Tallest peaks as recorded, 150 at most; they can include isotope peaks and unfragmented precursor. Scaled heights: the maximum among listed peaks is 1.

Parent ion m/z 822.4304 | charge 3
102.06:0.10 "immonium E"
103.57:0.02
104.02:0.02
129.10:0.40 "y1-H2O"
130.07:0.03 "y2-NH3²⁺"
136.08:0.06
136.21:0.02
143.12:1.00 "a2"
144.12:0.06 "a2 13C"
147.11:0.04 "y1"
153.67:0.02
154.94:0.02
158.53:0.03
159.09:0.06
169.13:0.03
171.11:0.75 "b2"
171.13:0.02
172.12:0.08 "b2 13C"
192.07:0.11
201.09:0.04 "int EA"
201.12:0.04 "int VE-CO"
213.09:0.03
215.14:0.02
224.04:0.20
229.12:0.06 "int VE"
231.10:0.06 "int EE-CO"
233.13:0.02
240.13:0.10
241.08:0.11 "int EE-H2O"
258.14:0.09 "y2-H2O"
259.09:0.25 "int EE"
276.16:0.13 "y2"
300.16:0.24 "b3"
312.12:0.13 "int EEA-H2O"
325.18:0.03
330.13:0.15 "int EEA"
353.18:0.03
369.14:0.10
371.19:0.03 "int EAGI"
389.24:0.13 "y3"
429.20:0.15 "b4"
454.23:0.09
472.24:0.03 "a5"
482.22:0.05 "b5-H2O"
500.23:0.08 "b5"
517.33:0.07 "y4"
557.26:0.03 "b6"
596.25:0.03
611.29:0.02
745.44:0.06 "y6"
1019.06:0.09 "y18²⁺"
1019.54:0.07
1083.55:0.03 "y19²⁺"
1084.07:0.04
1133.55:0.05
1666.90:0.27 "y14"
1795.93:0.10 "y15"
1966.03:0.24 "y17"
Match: AVEEAGIEPVDRPEIDVEKIEK
ID confidence: firm, 99%
Mods: none
Elemental formula: C107H177N27O39
Mass error: -0.1 ppm
Cleavages seen: 12 of 21
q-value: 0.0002
From protein: Trigger factor (tig, P80698)
Location: 79-100
Taxon: Bacillus subtilis
Residues the ladder does not order: A1-V2, P9-D16, V17-E18

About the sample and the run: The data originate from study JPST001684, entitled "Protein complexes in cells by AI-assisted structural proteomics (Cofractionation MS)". The origin of the sample is Bacillus subtilis subsp. subtilis str. 168. Sample conditions: strain: 168. Peptides were generated by digestion with trypsin. Spectrometer: Q Exactive.